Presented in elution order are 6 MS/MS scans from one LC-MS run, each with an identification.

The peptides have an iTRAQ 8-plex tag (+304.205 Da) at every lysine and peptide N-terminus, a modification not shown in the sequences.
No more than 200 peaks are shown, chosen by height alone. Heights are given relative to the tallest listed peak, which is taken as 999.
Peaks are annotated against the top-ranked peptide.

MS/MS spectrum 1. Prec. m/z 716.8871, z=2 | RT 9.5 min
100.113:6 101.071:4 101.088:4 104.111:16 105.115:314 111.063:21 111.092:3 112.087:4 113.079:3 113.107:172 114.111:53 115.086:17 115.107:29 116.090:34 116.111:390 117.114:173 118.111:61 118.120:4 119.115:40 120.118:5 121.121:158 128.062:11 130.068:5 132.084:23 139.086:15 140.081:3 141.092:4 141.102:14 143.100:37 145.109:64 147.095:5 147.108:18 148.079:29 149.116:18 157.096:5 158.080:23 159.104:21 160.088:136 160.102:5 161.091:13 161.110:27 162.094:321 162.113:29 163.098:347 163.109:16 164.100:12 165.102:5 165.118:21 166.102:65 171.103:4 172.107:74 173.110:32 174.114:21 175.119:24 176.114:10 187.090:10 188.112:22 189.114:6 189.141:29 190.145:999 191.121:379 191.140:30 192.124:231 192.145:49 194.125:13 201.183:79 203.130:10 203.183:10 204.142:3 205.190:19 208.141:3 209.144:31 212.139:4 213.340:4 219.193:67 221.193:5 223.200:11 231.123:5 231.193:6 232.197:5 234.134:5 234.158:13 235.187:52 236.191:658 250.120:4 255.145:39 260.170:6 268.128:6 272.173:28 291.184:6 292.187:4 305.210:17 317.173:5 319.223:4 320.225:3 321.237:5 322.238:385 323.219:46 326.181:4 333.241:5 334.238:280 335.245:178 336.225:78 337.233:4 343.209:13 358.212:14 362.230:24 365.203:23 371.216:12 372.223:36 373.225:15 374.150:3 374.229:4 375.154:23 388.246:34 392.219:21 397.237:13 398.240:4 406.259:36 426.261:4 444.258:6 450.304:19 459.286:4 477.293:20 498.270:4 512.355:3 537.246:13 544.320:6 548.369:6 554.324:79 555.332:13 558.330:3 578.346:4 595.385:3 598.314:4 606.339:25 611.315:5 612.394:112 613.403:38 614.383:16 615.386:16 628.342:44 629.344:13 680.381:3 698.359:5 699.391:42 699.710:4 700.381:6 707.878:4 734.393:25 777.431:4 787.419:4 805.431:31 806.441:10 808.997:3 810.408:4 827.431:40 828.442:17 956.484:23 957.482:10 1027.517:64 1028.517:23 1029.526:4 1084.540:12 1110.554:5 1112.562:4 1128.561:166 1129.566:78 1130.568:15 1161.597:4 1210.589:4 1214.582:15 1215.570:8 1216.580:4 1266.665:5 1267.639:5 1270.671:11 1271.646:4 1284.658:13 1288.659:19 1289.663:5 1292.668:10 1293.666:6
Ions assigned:
175.119 → y1
272.173 → y2
343.209 → y3
444.258 → y4
628.342 → y6
699.391 → y7
827.431 → y8
956.484 → y9
1027.517 → y10
406.259 → b1
477.293 → b2
606.339 → b3
734.393 → b4
805.431 → b5
1161.597 → b9
255.145 → y2-NH3
326.181 → y3-NH3
611.315 → y6-NH3
810.408 → y8-NH3
459.286 → b2-H2O
787.419 → b5-H2O
578.346 → a3
707.878 → precursor-H2O^2
101.071 → immonium Q
112.087 → immonium R-NH3
305.210 → whole tag
113.107 → reporter ion
114.111 → reporter ion
115.107 → reporter ion
116.111 → reporter ion
117.114 → reporter ion
118.111 → reporter ion
118.120 → reporter ion
119.115 → reporter ion
120.118 → reporter ion
121.121 → reporter ion
629.344 → y6 isotope
806.441 → b5 isotope
828.442 → y8 isotope
957.482 → y9 isotope
1028.517 → y10 isotope
1029.526 → y10 2nd isotope
Potential peptides: {"TAEQAPSTAPR": "90%"}

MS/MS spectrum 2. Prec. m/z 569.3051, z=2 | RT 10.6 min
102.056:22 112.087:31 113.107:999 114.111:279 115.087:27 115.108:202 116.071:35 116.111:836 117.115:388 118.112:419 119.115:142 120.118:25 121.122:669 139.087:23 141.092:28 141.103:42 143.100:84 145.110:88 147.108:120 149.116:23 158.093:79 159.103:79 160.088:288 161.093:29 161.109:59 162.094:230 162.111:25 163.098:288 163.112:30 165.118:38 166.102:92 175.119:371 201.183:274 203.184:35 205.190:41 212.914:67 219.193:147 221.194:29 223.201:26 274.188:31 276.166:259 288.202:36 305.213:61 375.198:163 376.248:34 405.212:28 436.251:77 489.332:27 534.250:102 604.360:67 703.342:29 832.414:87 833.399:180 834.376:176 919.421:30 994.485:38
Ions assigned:
175.119 → y1
276.166 → y2
405.212 → y3
534.250 → y4
376.248 → b1
489.332 → b2
604.360 → b3
158.093 → y1-NH3
102.056 → immonium E
112.087 → immonium R-NH3
305.213 → whole tag
113.107 → reporter ion
114.111 → reporter ion
115.108 → reporter ion
116.111 → reporter ion
117.115 → reporter ion
118.112 → reporter ion
119.115 → reporter ion
120.118 → reporter ion
121.122 → reporter ion
Potential peptides: {"AIDEETR": "99%"}

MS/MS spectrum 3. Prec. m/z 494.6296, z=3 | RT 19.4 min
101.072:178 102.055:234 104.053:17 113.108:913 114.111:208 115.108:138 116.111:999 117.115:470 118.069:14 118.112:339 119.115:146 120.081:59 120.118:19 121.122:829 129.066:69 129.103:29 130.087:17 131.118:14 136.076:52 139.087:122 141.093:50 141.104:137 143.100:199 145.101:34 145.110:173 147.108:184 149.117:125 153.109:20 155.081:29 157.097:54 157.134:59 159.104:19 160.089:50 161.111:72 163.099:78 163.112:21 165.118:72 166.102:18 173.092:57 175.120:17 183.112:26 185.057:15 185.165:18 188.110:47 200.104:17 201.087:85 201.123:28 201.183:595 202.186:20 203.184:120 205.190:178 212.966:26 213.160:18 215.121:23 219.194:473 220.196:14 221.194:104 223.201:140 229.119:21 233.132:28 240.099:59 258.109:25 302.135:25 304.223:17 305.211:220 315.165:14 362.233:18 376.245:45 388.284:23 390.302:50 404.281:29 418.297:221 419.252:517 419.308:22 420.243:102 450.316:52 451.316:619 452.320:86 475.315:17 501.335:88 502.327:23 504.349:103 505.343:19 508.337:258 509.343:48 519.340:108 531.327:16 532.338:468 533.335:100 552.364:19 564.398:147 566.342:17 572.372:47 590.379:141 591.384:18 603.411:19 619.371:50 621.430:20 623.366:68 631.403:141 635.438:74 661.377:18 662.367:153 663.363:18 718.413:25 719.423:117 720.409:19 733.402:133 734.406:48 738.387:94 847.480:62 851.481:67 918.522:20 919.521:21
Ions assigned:
451.316 → y1
508.337 → y2
623.366 → y3
738.387 → y4
851.481 → y5
419.252 → b1
532.338 → b2
631.403 → b3
504.349 → a2
603.411 → a3
305.211 → whole tag
113.108 → reporter ion
114.111 → reporter ion
115.108 → reporter ion
116.111 → reporter ion
117.115 → reporter ion
118.112 → reporter ion
119.115 → reporter ion
120.118 → reporter ion
121.122 → reporter ion
452.320 → y1 isotope
509.343 → y2 isotope
Potential peptides: {"NIVLDDGK": "99%"}

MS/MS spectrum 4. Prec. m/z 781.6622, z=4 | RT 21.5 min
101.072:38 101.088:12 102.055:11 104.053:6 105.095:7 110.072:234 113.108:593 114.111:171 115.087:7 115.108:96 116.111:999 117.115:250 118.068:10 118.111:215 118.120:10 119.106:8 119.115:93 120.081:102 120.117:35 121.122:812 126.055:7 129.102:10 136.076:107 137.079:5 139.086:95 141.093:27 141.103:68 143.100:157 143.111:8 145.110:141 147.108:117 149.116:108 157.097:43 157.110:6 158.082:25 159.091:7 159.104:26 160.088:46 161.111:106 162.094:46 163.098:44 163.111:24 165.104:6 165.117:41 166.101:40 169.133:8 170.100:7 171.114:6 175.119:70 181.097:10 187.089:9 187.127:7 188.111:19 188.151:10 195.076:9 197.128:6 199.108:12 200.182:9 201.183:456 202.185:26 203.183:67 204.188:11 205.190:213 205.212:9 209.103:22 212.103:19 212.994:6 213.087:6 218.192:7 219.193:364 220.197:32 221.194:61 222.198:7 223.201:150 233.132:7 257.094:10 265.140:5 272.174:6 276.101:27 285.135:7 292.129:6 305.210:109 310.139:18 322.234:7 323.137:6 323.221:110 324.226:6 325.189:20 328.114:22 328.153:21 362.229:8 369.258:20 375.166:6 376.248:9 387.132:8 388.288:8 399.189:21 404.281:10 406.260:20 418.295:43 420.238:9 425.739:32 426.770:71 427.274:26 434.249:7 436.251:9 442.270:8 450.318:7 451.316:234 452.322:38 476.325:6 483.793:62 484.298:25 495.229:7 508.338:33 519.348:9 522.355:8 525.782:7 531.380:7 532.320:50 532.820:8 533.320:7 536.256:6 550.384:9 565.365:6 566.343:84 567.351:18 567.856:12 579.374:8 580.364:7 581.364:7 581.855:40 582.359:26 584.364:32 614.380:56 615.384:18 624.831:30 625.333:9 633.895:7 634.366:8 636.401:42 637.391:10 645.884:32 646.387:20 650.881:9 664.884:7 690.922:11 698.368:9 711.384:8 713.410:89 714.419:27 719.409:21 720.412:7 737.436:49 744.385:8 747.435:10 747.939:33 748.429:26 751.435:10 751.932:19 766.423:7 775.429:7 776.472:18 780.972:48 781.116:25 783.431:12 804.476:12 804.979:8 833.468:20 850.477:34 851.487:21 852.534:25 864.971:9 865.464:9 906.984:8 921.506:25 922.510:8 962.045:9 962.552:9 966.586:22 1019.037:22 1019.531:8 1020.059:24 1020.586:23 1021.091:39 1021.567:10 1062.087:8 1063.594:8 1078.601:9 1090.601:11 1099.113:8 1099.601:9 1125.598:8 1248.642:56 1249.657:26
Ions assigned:
451.316 → y1
566.343 → y2
713.410 → y3
850.477 → y4
425.739 → y4^2
921.506 → y5
525.782 → y6^2
1248.642 → y8
624.831 → y8^2
698.368 → y9^2
369.258 → b1^2
852.534 → b2
426.770 → b2^2
966.586 → b3
483.793 → b3^2
532.320 → b4^2
581.855 → b5^2
645.884 → b6^2
719.409 → b7^2
783.431 → b8^2
864.971 → b9^2
325.189 → internal PVQ
399.189 → internal PTEA
101.072 → immonium Q
102.055 → immonium E
104.053 → immonium M
110.072 → immonium H
136.076 → immonium Y
305.210 → whole tag
113.108 → reporter ion
114.111 → reporter ion
115.108 → reporter ion
116.111 → reporter ion
117.115 → reporter ion
118.111 → reporter ion
118.120 → reporter ion
119.106 → reporter ion
119.115 → reporter ion
120.117 → reporter ion
121.122 → reporter ion
137.079 → immonium Y isotope
427.274 → b2^2 isotope
452.322 → y1 isotope
484.298 → b3^2 isotope
532.820 → b4^2 isotope
533.320 → b4^2 2nd isotope
567.351 → y2 isotope
582.359 → b5^2 isotope
625.333 → y8^2 isotope
646.387 → b6^2 isotope
714.419 → y3 isotope
851.487 → y4 isotope
922.510 → y5 isotope
Potential peptides: {"KDNPVQM(ox)QYFPTEAHFDK": "99%"}

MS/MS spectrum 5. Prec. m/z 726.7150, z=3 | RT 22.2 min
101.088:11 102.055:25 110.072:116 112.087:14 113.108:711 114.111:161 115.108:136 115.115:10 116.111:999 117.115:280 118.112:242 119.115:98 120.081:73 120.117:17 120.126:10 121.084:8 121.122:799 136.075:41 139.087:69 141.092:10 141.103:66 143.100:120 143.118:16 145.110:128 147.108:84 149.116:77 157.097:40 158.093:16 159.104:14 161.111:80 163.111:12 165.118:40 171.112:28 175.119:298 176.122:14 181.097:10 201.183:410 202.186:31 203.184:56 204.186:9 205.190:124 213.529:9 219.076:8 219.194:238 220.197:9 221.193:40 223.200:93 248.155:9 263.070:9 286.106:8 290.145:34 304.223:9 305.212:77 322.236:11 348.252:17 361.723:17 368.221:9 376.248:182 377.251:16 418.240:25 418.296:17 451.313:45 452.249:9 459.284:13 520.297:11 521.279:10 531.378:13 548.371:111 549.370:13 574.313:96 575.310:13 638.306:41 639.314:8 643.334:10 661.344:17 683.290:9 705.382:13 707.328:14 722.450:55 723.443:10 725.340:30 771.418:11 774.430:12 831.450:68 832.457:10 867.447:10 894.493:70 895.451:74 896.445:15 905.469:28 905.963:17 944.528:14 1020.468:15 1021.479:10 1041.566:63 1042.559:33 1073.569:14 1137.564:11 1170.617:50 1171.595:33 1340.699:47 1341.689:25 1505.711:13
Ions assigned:
175.119 → y1
290.145 → y2
722.450 → y3
361.723 → y3^2
894.493 → y5
1041.566 → y6
521.279 → y6^2
1170.617 → y7
1340.699 → y9
376.248 → b1
638.306 → b3
895.451 → b6
1137.564 → b8
158.093 → y1-NH3
459.284 → b2-CH4SO
574.313 → b3-CH4SO
661.344 → b4-CH4SO
707.328 → b4-H2O
774.430 → b5-CH4SO
831.450 → b6-CH4SO
944.528 → b7-CH4SO
1073.569 → b8-CH4SO
348.252 → a1
867.447 → a6
705.382 → precursor-CH4SO^3
102.055 → immonium E
112.087 → immonium R-NH3
305.212 → whole tag
113.108 → reporter ion
114.111 → reporter ion
115.108 → reporter ion
115.115 → reporter ion
116.111 → reporter ion
117.115 → reporter ion
118.112 → reporter ion
119.115 → reporter ion
120.117 → reporter ion
121.122 → reporter ion
176.122 → y1 isotope
377.251 → b1 isotope
639.314 → b3 isotope
832.457 → b6-CH4SO isotope
Potential peptides: {"AM(ox)DSLGIEFGDKDR": "99%"}

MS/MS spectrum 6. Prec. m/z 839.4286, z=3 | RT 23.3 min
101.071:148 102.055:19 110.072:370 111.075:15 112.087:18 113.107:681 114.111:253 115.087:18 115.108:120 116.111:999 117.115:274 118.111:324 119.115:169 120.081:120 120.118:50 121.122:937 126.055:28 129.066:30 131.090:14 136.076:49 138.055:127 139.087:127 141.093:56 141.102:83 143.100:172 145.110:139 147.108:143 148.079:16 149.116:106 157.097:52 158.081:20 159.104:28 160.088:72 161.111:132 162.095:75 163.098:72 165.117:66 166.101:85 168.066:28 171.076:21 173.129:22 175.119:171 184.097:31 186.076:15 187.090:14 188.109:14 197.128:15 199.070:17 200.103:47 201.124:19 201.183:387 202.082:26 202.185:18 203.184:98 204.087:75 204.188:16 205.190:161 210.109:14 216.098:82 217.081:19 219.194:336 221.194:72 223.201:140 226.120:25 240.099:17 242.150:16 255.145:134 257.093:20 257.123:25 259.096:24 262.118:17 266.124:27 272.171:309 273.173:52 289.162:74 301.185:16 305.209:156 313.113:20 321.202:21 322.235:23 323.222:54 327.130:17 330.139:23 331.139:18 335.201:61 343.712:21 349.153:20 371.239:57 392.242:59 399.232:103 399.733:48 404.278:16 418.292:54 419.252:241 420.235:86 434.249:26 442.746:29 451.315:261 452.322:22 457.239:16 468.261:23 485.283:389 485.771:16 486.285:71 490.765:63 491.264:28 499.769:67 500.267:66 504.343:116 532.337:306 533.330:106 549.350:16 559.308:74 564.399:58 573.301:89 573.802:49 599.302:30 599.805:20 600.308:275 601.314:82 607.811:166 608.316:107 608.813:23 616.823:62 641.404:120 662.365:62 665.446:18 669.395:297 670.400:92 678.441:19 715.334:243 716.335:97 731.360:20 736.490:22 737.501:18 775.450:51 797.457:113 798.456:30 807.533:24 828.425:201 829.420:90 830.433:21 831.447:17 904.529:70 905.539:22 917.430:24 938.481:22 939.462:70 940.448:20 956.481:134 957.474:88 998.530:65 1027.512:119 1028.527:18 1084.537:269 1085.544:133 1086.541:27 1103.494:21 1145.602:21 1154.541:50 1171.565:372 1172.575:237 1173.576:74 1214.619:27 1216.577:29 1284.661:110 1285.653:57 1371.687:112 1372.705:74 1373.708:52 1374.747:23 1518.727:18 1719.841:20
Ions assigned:
175.119 → y1
272.171 → y2
371.239 → y3
485.283 → y4
600.308 → y5
715.334 → y6
828.425 → y7
956.481 → y8
1027.512 → y9
1084.537 → y10
1171.565 → y11
1284.661 → y12
1371.687 → y13
1719.841 → y16
419.252 → b1
532.337 → b2
669.395 → b3
335.201 → b3^2
797.457 → b4
399.232 → b4^2
442.746 → b5^2
998.530 → b6
499.769 → b6^2
1145.602 → b7
573.301 → b7^2
616.823 → b8^2
255.145 → y2-NH3
468.261 → y4-NH3
938.481 → y8-H2O
939.462 → y8-NH3
1154.541 → y11-NH3
490.765 → b6-H2O^2
1214.619 → b8-H2O
607.811 → b8-H2O^2
504.343 → a2
641.404 → a3
129.066 → internal GA
173.129 → internal SL-CO
197.128 → internal VP
200.103 → internal AQ
201.124 → internal SL
202.082 → internal SN
216.098 → internal QS
242.150 → internal QI
257.123 → internal GAQ
262.118 → internal NF
266.124 → internal HQ
330.139 → internal QSN
331.139 → internal SNF-H2O
349.153 → internal SNF
101.071 → immonium Q
110.072 → immonium H
112.087 → immonium R-NH3
113.107 → reporter ion
114.111 → reporter ion
115.108 → reporter ion
116.111 → reporter ion
117.115 → reporter ion
118.111 → reporter ion
119.115 → reporter ion
120.118 → reporter ion
121.122 → reporter ion
111.075 → immonium H isotope
273.173 → y2 isotope
399.733 → b4^2 isotope
486.285 → y4 isotope
491.264 → b6-H2O^2 isotope
500.267 → b6^2 isotope
573.802 → b7^2 isotope
601.314 → y5 isotope
608.316 → b8-H2O^2 isotope
608.813 → b8-H2O^2 2nd isotope
670.400 → b3 isotope
716.335 → y6 isotope
798.456 → b4 isotope
1085.544 → y10 isotope
1086.541 → y10 2nd isotope
1172.575 → y11 isotope
1173.576 → y11 2nd isotope
1285.653 → y12 isotope
Potential peptides: {"NLHQSNFSLSGAQIDDNVPR": "99%"}

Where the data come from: Source organism: Acanthochromis polyacanthus. The study examines how elevated CO2 (short-term, long-term developmental and inter-generational exposure) affects the brain proteome of 5-week-old juvenile spiny damselfish whose parents were either behaviourally sensitive or tolerant to elevated CO2. Pools of three brains per treatment and parental phenotype were labelled with iTRAQ 8-plex, giving two experiments (two family lines) each mixing four CO2 treatments for two parental phenotypes. The sample: material: whole brain; time: juvenile, 5 weeks old; extract: protein, tryptic peptides, SCX fractionated; mixed channels: control and elevated CO2 (short-term, long-term, inter-generational) for sensitive and tolerant parental phenotypes. The proteins were cleaved with trypsin. The experiment used Q Exactive HF as its mass spectrometer.